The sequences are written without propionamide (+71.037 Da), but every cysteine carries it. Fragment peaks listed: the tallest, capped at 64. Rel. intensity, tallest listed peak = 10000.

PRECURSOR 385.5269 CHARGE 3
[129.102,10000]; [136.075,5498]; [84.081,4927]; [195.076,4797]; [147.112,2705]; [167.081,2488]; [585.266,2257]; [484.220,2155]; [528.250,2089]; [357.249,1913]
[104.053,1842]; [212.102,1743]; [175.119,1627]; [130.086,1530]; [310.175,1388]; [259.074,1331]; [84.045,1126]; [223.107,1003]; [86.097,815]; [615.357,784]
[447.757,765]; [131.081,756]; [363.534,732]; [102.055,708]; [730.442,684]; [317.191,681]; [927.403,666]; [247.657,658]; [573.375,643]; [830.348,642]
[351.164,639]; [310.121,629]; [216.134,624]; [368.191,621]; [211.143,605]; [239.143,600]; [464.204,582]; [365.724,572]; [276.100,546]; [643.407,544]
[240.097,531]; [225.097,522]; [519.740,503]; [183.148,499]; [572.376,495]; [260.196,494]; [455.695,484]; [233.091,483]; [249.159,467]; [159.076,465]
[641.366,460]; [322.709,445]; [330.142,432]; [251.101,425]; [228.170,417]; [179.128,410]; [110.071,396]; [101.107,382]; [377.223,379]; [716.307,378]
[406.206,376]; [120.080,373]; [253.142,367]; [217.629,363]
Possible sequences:
#1 VKPNMTCYK: 99%
Elemental formula: C50H83N13O14S2 | Calculated monoisotopic mass: 1153.5624 Da | Error: -3.0 ppm | Explained intensity: 52% | Backbone bonds with an ion: 8 of 8 | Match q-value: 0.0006 | Source protein: Methylmalonate-semialdehyde/malonate-semialdehyde dehydrogenase [acylating], mitochondrial (ALDH6A1, Q07536) | Position in protein: 409-417 | Species: Bos taurus | Measured neutral mass: 1153.559 Da | Cleavage: one end was not made by the enzyme | Order not shown by the fragments: none
Peak assignments: immonium K-NH3 = 84.081, immonium K = 101.107, immonium M = 104.053, y1-H2O = 129.102, y1-NH3 = 130.086, immonium Y = 136.075, y1 = 147.112, b2-NH3 = 211.143, b2 = 228.170, y2 = 310.175, y7-NH3 2+ = 455.695, y7 2+ = 464.204, y3 = 484.220, y8-NH3 2+ = 519.740, y8 2+ = 528.250, y4 = 585.266, y5 = 716.307, y6 = 830.348, y7 = 927.403

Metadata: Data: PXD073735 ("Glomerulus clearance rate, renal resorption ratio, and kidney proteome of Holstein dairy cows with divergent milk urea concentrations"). Sample from Bos taurus. Sample conditions: strain: German Holstein; material: kidney cortex and medulla; medium: total mixed ration, 15% crude protein. Enzyme used for proteolysis: trypsin. Spectra were acquired on Q Exactive HF.